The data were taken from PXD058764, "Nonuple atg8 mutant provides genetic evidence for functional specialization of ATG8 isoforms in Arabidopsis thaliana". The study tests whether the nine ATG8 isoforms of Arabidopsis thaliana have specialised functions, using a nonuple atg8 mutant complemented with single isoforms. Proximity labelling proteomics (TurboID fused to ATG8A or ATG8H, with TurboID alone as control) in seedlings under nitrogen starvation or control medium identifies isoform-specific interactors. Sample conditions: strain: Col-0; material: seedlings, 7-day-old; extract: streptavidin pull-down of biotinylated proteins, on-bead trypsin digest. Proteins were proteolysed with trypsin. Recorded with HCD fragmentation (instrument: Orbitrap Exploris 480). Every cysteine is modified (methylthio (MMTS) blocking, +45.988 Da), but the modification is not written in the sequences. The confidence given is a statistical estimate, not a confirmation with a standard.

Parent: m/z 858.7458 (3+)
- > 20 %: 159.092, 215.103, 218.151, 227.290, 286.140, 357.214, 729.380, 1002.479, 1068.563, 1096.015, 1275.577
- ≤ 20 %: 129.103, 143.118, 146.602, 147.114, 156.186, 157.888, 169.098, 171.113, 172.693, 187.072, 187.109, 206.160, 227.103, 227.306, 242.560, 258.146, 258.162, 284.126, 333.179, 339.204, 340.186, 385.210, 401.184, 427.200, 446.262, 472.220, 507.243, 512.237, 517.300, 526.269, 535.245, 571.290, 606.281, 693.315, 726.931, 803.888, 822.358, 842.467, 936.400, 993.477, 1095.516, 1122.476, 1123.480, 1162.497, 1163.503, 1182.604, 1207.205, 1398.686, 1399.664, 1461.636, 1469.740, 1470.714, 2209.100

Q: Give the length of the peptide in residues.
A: It contains 24 residues.

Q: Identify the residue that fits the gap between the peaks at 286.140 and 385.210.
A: Taking the difference yields 99.070, in agreement with valine (V), residue mass 99.068.

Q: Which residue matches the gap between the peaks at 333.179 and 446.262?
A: The gap equals 113.083 and corresponds to leucine or isoleucine (L/I), which has a residue mass of 113.084.

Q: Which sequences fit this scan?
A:
- VDAVWPGWGHASENPELPDALDAK, 99%

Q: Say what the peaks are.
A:
b3: 286.140
y7: 729.380
y19 2+: 1002.479
b2: 215.103
immonium W: 159.092
y2: 218.151
a4: 357.214
y10: 1068.563
y20 2+ isotope: 1096.015
int PDALD: 512.237
y8: 842.467
b4: 385.210
y5: 517.300
y3: 333.179
int DAVW: 472.220
y20 2+: 1095.516
b5: 571.290
y13: 1398.686
int PGWGH: 535.245
y15 2+: 803.888
y19-H2O 2+: 993.477
y1: 147.114
y1-H2O: 129.103
int PDA: 284.126
int PE: 227.103
int AV-CO: 143.118
y4: 446.262
a2: 187.109
int PGWGHA: 606.281
y11: 1182.604
y10-NH3 2+: 526.269
a3: 258.146
int DA: 187.072
int PEL: 340.186
int AV: 171.113

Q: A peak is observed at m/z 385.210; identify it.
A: m/z 385.210, ion b4, the first 4 residues (VDAV), charge 1+.

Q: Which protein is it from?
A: Acetyl-CoA carboxylase 1 (ACC1, Q38970), residues 121 to 144; number of other genes with the same peptide: 3.

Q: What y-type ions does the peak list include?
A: y1, y2, y3, y4, y5, y7, y8, y10, y11, y13, y15, y19 and y20.

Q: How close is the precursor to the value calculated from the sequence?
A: We calculate m/z 858.7468, so the error is -1.2 ppm.